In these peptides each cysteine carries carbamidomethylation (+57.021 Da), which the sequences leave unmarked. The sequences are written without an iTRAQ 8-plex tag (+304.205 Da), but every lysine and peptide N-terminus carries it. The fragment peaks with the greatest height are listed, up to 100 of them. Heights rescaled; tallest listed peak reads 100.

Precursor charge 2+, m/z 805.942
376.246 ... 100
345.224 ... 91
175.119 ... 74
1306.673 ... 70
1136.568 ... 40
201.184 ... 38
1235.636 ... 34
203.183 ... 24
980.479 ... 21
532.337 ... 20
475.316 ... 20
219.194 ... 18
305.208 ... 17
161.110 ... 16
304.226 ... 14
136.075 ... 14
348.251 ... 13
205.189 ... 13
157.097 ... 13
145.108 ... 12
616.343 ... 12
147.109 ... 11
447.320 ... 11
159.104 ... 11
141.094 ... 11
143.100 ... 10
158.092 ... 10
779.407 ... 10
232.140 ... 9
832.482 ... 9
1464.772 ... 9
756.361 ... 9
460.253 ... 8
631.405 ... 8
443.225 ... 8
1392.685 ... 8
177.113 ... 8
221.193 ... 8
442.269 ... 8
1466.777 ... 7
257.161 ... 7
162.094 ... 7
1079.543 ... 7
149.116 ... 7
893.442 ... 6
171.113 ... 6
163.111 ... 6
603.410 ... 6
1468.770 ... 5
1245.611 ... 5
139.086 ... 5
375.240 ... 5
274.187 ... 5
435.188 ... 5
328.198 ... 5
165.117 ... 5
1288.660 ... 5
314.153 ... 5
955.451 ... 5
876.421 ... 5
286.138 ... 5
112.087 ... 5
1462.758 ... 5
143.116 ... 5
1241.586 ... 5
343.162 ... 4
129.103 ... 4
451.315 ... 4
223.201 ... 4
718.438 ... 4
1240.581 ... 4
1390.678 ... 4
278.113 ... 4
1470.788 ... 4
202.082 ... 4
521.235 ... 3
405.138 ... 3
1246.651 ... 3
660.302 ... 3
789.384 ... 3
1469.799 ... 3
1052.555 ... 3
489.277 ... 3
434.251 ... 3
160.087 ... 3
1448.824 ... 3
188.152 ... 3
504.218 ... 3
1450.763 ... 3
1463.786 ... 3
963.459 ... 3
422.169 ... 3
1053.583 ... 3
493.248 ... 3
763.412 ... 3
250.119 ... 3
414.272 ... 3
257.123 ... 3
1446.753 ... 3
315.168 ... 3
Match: AVGVSNYGVDAVR - 99%
Modified residues: only the fixed ones
Formula: C63[13C]7H115N20[15N]O22
Explained intensity: 56%
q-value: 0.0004
Organism: Phaeodactylum tricornutum
Measured neutral mass: 1609.869 Da
Peak annotations: 112.087 [imm. R-NH3] | 129.103 [int VG-CO] | 136.075 [imm. Y] | 143.116 [int AV-CO] | 157.097 [int VG] | 158.092 [y1-NH3] | 171.113 [int AV] | 175.119 [y1] | 202.082 [int SN] | 250.119 [int NY-CO] | 257.161 [y2-NH3] | 274.187 [y2] | 278.113 [int NY] | 286.138 [int VDA] | 328.198 [y3-NH3] | 343.162 [int GVDA] | 345.224 [y3] | 348.251 [a1] | 376.246 [b1] | 422.169 [int SNYG] | 435.188 [int YGVD] | 443.225 [y4-NH3] | 447.320 [a2] | 460.253 [y4] | 475.316 [b2] | 532.337 [b3] | 603.410 [a4] | 616.343 [y6] | 631.405 [b4] | 718.438 [b5] | 779.407 [y7] | 832.482 [b6] | 876.421 [y8-NH3] | 893.442 [y8] | 963.459 [y9-NH3] | 980.479 [y9] | 1052.555 [b8] | 1079.543 [y10] | 1136.568 [y11] | 1235.636 [y12]

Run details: The biological material was derived from Phaeodactylum tricornutum. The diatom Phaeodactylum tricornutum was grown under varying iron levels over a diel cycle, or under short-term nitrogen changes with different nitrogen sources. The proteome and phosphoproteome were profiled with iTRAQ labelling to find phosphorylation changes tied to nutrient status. Conditions of this sample: material: cells. Protease for the digest: trypsin. The instrument used was LTQ Orbitrap Velos.